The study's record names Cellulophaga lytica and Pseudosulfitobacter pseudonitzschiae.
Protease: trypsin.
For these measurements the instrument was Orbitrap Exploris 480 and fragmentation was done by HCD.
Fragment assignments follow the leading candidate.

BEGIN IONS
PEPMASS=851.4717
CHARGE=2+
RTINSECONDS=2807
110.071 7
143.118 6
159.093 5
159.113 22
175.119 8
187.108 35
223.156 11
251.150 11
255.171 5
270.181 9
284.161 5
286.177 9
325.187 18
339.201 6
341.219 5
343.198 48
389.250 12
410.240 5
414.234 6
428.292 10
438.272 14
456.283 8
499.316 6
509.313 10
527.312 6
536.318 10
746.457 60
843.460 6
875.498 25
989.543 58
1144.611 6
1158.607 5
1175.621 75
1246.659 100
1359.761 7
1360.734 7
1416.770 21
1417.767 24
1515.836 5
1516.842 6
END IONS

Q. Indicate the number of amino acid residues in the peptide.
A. 15 residues.

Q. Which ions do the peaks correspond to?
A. 175.119 = y1 +R, 389.250 = y3 +TL, 536.318 = y4 +F, 746.457 = y6 +PI, 875.498 = y7 +E, 989.543 = y8 +N, 1175.621 = y9 +W, 1246.659 = y10 +A, 1359.761 = y11 +I, 1416.770 = y12 +G, 1515.836 = y13 +V, 187.108 = b2 +SV, 286.177 = b3 +V, 343.198 = b4 +G, 456.283 = b5 +I, 527.312 = b6 +A, 1158.607 = y9-NH3, 325.187 = b4-H2O, 438.272 = b5-H2O, 509.313 = b6-H2O, 159.113 = a2, 270.181 = int. VGI, 341.219 = int. VGIA, 159.093 = imm. W, 1417.767 = y12 isotope, 1516.842 = y13 isotope

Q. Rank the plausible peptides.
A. SVVGIAWNEPIFTLR
How sure: very high
Not ruled out: none close

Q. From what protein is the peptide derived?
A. DUF4837 domain-containing protein (Celly_1342, F0RHC8, Cellulophaga lytica), residues 63 to 77.

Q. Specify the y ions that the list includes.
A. y1, y3, y4, y6, y7, y8, y9, y10, y11, y12 and y13.